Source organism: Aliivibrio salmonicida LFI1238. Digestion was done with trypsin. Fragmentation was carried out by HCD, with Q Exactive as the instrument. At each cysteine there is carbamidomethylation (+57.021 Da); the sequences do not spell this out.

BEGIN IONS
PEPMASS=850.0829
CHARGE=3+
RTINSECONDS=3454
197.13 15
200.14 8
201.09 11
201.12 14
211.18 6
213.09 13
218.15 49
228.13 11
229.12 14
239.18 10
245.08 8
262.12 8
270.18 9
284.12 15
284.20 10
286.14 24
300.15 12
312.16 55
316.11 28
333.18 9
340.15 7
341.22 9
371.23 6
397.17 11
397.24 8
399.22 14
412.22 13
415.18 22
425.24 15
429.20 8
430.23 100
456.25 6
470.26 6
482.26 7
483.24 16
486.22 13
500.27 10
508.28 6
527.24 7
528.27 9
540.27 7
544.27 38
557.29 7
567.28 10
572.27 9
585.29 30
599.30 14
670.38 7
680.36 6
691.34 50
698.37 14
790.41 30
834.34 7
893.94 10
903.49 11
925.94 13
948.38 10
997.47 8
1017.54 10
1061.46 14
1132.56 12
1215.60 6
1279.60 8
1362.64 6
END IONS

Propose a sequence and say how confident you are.
1) VAEDLGIPVDLM[+15.9949]M[+15.9949]DNLVFNPDAK - very strong

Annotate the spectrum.
218.15 -> y2 | 333.18 -> y3 | 430.23 -> y4 | 544.27 -> y5 | 691.34 -> y6 | 790.41 -> y7 | 903.49 -> y8 | 1017.54 -> y9 | 1132.56 -> y10 | 1279.60 -> y11 | 925.94 -> y16(2+) | 300.15 -> b3 | 415.18 -> b4 | 528.27 -> b5 | 585.29 -> b6 | 698.37 -> b7 | 200.14 -> y2-18 | 201.12 -> y2-17 | 412.22 -> y4-18 | 527.24 -> y5-17 | 1215.60 -> y11-64 | 1362.64 -> y12-64 | 893.94 -> y16-64(2+) | 397.17 -> b4-18 | 567.28 -> b6-18 | 680.36 -> b7-18 | 500.27 -> a5 | 557.29 -> a6 | 670.38 -> a7 | 197.13 -> int PV | 201.09 -> int AE | 213.09 -> int PD | 228.13 -> int NL | 229.12 -> int DL | 245.08 -> int ED | 262.12 -> int FN | 284.12 -> int PDA | 284.20 -> int LGI | 286.14 -> int DLG | 312.16 -> int PVD | 316.11 -> int AED | 399.22 -> int DLGI | 425.24 -> int IPVD | 429.20 -> int AEDL | 572.27 -> int PVDLM[+15.9949]

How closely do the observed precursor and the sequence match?
Against the calculated m/z of 850.0818, the error is +1.3 ppm.